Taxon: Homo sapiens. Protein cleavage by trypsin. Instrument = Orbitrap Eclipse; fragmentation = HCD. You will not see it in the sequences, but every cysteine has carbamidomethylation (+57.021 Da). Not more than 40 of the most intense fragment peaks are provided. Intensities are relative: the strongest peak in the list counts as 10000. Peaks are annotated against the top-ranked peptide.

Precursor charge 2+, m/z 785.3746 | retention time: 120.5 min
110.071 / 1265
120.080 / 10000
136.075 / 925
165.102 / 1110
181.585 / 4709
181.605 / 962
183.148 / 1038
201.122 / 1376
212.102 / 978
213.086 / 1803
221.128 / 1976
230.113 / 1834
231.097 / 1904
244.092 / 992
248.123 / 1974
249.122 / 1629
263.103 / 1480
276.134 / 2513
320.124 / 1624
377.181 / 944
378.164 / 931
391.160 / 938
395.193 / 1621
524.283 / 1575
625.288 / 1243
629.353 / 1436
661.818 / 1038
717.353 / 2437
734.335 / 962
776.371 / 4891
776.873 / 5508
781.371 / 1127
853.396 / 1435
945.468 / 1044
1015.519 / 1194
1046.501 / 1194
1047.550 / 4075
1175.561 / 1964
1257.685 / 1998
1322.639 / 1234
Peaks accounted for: [(120.080, "imm(F)"), (230.113, "y2-H2O"), (231.097, "y2-NH3"), (244.092, "int(DGA)"), (248.123, "y2"), (263.103, "b2"), (276.134, "int(FQ)"), (320.124, "b3"), (377.181, "y3-H2O"), (378.164, "y3-NH3"), (391.160, "b4"), (395.193, "y3"), (625.288, "y5"), (717.353, "b7"), (776.371, "parent-H2O(2+)"), (776.873, "parent-NH3(2+)"), (853.396, "y7"), (945.468, "b9"), (1046.501, "b10"), (1175.561, "b11"), (1322.639, "b12")]
Interpretation: FDGALNVDLTEFQT, secure, 99%
Theoretical neutral mass: 1568.7359 Da | Explained intensity: 60% | Backbone bonds with an ion: 8 of 13 | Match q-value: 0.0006 | Order not fixed by the main ion series: F1-D2, L5-V7, D8-L9, Q13-T14